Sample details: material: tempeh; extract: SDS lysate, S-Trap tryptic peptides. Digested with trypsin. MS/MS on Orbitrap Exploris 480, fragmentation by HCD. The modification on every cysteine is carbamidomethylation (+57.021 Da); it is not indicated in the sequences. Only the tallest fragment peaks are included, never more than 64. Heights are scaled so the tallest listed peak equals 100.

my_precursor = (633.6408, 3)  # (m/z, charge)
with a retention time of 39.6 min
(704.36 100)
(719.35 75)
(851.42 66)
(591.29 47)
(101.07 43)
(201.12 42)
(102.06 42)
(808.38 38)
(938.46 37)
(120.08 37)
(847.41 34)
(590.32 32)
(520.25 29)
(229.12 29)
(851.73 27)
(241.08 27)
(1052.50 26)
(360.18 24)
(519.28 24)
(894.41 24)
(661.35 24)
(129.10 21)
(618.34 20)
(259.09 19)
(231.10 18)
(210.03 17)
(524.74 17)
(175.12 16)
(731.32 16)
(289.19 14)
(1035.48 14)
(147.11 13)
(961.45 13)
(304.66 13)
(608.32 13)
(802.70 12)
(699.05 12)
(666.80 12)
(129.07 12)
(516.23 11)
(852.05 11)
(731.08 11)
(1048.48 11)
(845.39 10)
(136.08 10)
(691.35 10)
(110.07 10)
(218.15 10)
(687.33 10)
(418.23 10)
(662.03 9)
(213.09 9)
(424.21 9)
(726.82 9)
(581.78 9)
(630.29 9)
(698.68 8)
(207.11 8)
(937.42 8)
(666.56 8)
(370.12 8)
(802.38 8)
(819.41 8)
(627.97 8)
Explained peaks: 147.11 y(1); 218.15 y(2); 289.19 y(3); 418.23 y(4); 519.28 y(5); 590.32 y(6); 704.36 y(7); 938.46 y(9); 1052.50 y(10); 520.25 b(4); 591.29 b(5); 719.35 b(6); 360.18 b(6)^2; 847.41 b(7); 424.21 b(7)^2; 961.45 b(8); 1048.48 b(9); 524.74 b(9)^2; 129.10 y(1)-H2O; 201.12 y(2)-NH3; 687.33 y(7)-NH3; 1035.48 y(10)-NH3; 581.78 y(11)-H2O^2; 516.23 b(9)-NH3^2; 691.35 a(6); 819.41 a(7); 627.97 precursor-NH3^3; 213.09 internal TE-H2O; 231.10 internal TE; 101.07 immonium Q; 102.06 immonium E; 120.08 immonium F; 136.08 immonium Y
Call: YRAEAQQNSFNATEAAK
Match probability: 99%
Next best: none found
Molecular formula: C80H123N25O29
Error: +4.6 ppm
Explained intensity: 61%
Bonds covered: 13 of 16
Observed mass: 1897.901 Da
Residues whose order the peaks leave open: Y1-E4